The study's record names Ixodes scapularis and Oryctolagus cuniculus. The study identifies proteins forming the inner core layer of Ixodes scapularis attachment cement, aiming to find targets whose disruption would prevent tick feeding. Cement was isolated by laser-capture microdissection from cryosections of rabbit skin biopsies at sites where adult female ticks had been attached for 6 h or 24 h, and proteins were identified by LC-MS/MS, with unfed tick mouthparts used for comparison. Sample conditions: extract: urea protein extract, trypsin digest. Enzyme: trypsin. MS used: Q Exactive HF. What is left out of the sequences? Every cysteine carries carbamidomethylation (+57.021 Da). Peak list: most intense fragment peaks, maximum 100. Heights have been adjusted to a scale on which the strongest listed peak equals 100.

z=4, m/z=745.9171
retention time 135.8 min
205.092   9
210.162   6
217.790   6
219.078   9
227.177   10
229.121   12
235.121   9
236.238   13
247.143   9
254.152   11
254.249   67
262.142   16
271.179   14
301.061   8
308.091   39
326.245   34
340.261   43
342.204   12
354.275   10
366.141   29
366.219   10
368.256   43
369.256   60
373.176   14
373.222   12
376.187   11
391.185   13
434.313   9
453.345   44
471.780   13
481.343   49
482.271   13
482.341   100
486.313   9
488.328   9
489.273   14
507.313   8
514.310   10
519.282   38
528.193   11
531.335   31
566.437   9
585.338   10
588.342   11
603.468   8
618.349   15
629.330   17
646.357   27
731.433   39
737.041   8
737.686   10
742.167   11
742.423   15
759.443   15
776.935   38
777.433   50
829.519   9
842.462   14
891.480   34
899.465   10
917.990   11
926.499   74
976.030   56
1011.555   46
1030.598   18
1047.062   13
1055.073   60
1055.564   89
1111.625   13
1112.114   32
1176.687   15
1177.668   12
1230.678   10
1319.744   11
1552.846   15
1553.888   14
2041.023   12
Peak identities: b2-NH3 = 254.152; y2 = 262.142; b2 = 271.179; internal-LDL = 342.204; y6++ = 366.219; y3-H2O = 373.176; internal-FLD = 376.187; y3 = 391.185; b8-NH3++ = 471.780; internal-FLDL = 489.273; b4-NH3 = 514.310; y4 = 519.282; b4 = 531.335; y5 = 618.349; b5-NH3 = 629.330; b5 = 646.357; y6 = 731.433; b6-NH3 = 742.423; b6 = 759.443; y14++ = 776.935; y14++ isotope = 777.433; y7-NH3 = 842.462; y17-NH3++ = 917.990; y17++ = 926.499; y18++ = 976.030; y19++ = 1011.555; b9 = 1030.598; y20++ = 1055.073; y21++ = 1111.625; y10 = 1176.687; y11-NH3 = 1230.678; y14 = 1552.846
Candidate: K[Carbamyl]VFLDLLSAVANNPHAAFGLQLVKEDK [65%] / [Carbamyl]-KVFLDLLSAVANNPHAAFGLQLVKEDK [20%]
Positional isomers that this scan does not fully resolve.
Protein match: Putative vitellogenin-2 (A0A4D5RGL4) | Position in protein: 385-411 | Taxon: Ixodes scapularis | Neutral mass: 2979.639 Da